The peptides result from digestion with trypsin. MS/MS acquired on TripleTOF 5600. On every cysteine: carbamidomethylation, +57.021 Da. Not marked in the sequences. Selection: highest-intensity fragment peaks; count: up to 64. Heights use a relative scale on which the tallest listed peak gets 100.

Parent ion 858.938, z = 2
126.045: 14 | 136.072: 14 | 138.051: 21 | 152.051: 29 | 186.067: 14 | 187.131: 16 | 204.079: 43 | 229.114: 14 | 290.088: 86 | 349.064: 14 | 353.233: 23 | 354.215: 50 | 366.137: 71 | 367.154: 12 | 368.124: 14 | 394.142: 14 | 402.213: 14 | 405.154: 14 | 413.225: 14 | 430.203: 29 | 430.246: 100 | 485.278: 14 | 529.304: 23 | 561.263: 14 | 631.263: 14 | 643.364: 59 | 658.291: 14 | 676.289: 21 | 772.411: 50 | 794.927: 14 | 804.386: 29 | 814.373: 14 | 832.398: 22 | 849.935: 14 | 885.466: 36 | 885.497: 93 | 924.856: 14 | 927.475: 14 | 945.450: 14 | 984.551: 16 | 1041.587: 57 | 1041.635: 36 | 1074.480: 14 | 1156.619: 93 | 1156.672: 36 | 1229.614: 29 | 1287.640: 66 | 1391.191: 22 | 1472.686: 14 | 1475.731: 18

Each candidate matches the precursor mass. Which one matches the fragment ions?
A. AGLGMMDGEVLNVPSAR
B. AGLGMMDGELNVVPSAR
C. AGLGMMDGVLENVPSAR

C, which is AGLGMMDGVLENVPSAR. Matched ions (b and y): 9 for A, 7 for B and 11 for C.

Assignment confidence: almost certain, 99%
Matched peaks:
y4 430.246
y5 529.304
b6 561.263
y6 643.364
b7 676.289
b9-H2O 814.373
parent-H2O(2+) 849.935
y8 885.466
b10 945.450
y9 984.551
y10 1041.587
b11 1074.480
y12 1287.640